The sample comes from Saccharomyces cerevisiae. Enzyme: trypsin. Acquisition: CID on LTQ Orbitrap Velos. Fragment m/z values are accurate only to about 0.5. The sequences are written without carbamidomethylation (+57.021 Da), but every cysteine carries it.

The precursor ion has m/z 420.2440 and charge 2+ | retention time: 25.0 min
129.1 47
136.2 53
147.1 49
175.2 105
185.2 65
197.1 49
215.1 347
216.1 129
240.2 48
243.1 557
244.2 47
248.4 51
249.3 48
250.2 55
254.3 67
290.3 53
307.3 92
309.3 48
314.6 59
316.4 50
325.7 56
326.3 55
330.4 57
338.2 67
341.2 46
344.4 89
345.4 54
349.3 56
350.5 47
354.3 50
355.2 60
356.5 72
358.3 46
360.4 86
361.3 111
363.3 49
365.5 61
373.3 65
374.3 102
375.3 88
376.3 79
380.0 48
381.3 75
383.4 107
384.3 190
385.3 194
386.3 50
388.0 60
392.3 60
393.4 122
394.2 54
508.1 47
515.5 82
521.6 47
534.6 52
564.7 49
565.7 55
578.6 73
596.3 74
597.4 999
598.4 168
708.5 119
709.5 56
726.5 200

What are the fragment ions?
254.3 -> y2 +TK[Label:13C(6)], 597.4 -> y5 +TEL, 726.5 -> y6 +E, 243.1 -> b2 +IE, 344.4 -> b3 +T, 136.2 -> y1-NH3, 349.3 -> y3-H2O, 708.5 -> y6-H2O, 326.3 -> b3-H2O, 215.1 -> a2, 316.4 -> a3, 598.4 -> y5 iso1

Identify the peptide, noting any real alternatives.
IETELTK[Label:13C(6)]
Assignment confidence: good, 90%

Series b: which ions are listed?
b2 and b3.